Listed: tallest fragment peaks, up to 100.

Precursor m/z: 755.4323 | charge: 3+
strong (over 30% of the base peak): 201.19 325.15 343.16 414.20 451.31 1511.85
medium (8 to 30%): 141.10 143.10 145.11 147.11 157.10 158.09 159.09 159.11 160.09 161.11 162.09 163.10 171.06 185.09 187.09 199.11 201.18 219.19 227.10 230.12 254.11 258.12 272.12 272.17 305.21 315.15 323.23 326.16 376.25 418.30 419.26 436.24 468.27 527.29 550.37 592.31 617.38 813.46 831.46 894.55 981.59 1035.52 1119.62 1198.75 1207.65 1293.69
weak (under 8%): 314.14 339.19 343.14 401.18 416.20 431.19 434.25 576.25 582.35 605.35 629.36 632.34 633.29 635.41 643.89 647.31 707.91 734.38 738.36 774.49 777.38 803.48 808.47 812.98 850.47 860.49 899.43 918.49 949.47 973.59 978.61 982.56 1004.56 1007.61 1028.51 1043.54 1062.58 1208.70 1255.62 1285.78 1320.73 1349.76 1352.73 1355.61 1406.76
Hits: {"(ac)-AASAALILPESPSMK(itraq8)K(itraq8)": "90%"}
PTMs: acetylation on the N-terminus, an iTRAQ 8-plex tag on K15 and an iTRAQ 8-plex tag on K16; Formula: C87[13C]14H174N24[15N]2O29S; Share of listed intensity explained: 35%; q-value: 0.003; Source protein: COMM domain-containing protein 10 (Commd10, Q8JZY2); Protein positions: 2-17; Taxon: Mus musculus; Observed mass: 2263.275 Da; Order taken from the database: A1-A2, P12-K15
Explained peaks: {"a2": 157.10, "b2": 185.09, "ASA internal": 230.12, "b3-H2O": 254.11, "b3": 272.12, "cleaved tag": 305.21, "b4-H2O": 325.15, "b4": 343.16, "b5": 414.20, "y1": 451.31, "b6": 527.29, "y7(2+)": 707.91, "y9(2+)": 812.98, "y5": 1198.75, "y6": 1285.78, "y8": 1511.85}

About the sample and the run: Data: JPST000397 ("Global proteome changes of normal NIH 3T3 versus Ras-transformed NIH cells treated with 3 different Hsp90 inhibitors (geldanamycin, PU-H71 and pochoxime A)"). Source species: Mus musculus. Digestion of the proteins employed trypsin. The mass spectrometer used for acquisition was TripleTOF 5600.